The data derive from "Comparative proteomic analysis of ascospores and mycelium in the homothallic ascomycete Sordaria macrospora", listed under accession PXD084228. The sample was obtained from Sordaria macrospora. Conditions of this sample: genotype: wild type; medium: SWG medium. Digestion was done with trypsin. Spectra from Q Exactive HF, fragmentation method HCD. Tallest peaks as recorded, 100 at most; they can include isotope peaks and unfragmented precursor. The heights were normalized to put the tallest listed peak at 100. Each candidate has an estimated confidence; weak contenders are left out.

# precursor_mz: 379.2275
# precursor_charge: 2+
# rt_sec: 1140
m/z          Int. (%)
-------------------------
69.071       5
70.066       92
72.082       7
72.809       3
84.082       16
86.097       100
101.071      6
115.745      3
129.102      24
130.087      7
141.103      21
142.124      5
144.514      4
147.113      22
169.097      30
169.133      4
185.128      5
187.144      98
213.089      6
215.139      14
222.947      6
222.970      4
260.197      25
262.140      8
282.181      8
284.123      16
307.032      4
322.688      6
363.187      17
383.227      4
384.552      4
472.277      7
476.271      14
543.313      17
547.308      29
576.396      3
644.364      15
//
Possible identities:
1. IPALTDK | secure
Mods: none; Formula: C34H60N8O11; Error: +3.0 ppm; Explained intensity: 80%; Cleavages seen: 6 of 6; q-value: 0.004; Source protein: Glutathione S-transferase (SMACR_04477, A0A8S9A1Q6); Residues: 58-64; Taxon: Sordaria macrospora; Precursor neutral mass: 756.440 Da; Order not fixed by the main ion series: none
Ion assignments: 147.113 y1, 262.140 y2, 363.187 y3, 476.271 y4, 547.308 y5, 644.364 y6, 322.688 y6^2+, 282.181 b3, 129.102 y1-H2O, 130.087 y1-NH3, 141.103 internal PA-CO, 169.097 internal PA, 185.128 internal AL, 187.144 internal LT-CO, 215.139 internal LT, 383.227 internal PALT, 70.066 Imm-P, 84.082 Imm-K-NH3, 86.097 Imm-L/I